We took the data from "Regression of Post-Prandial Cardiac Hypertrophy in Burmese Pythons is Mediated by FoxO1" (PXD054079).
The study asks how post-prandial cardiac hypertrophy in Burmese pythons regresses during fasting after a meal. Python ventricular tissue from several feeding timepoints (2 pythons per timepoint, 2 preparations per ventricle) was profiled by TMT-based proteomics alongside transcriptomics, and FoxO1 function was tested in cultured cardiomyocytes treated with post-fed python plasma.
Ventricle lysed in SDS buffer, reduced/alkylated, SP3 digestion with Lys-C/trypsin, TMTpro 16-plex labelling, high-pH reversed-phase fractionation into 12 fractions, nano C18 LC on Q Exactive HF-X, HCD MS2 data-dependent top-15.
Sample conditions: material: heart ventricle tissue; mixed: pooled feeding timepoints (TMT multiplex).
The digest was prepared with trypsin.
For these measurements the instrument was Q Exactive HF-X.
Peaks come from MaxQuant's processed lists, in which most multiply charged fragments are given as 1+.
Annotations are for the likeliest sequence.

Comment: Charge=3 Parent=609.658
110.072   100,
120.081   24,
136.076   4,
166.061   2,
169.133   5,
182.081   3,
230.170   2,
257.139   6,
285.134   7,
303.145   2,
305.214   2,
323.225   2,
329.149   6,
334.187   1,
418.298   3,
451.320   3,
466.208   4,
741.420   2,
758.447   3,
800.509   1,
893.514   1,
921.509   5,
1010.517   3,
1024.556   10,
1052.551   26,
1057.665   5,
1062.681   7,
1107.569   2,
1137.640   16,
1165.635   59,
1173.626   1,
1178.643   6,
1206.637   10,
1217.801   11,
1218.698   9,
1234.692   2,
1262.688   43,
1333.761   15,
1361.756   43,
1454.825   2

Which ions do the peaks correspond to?
182.08 [y1] | 329.15 [y2] | 466.21 [y3] | 758.45 [b4] | 921.51 [b5] | 1052.55 [b6] | 1165.64 [b7] | 1262.69 [b8] | 1361.76 [b9] | 741.42 [b4-NH3] | 893.51 [a5] | 1024.56 [a6] | 1137.64 [a7] | 1234.69 [a8] | 1333.76 [a9] | 257.14 [internal-HF-CO] | 285.13 [internal-HF] | 334.19 [internal-PVH] | 110.07 [Imm-H] | 120.08 [Imm-F] | 136.08 [Imm-Y] | 305.21 [intact tag]

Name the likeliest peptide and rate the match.
(tmtpro)-ARPEYMIPVHFY
Confidence in the match: firm